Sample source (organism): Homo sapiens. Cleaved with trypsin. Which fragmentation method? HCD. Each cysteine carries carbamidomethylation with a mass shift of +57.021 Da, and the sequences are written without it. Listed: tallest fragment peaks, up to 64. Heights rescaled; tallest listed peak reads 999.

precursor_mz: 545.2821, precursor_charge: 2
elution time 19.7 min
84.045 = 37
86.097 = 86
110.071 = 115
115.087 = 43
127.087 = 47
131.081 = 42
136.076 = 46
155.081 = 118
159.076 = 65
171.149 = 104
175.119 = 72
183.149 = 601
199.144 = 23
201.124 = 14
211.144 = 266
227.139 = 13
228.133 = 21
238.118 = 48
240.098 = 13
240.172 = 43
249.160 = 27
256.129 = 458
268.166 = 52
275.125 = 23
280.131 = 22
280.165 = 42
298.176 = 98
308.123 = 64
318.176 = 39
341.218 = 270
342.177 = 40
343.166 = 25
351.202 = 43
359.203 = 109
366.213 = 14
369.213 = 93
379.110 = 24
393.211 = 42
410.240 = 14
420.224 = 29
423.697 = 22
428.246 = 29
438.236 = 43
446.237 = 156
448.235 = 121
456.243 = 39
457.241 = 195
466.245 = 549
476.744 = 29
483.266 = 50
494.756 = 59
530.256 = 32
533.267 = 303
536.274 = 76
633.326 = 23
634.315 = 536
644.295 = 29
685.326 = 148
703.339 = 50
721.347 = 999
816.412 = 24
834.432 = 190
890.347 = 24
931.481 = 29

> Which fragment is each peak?
175.119 y1 +R; 359.203 y3 +PS; 446.237 y4 +S; 533.267 y5 +S; 634.315 y6 +T; 721.347 y7 +S; 834.432 y8 +L; 931.481 y9 +P; 466.245 y9^2; 494.756 y10^2 +G; 159.076 b2 +TG; 256.129 b3 +P; 369.213 b4 +L; 456.243 b5 +S; 342.177 y3-NH3; 703.339 y7-H2O; 816.412 y8-H2O; 457.241 y9-H2O^2; 238.118 b3-H2O; 351.202 b4-H2O; 438.236 b5-H2O; 131.081 a2; 228.133 a3; 341.218 a4; 428.246 a5; 536.274 precursor-H2O^2; 127.087 int. GP-CO; 155.081 int. GP; 183.149 int. PL-CO; 201.124 int. LS; 211.144 int. PL; 268.166 int. GPL; 280.165 int. PLS-H2O; 298.176 int. PLS; 86.097 imm L/I

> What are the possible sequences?
TGPLSTSSPSR [0.99]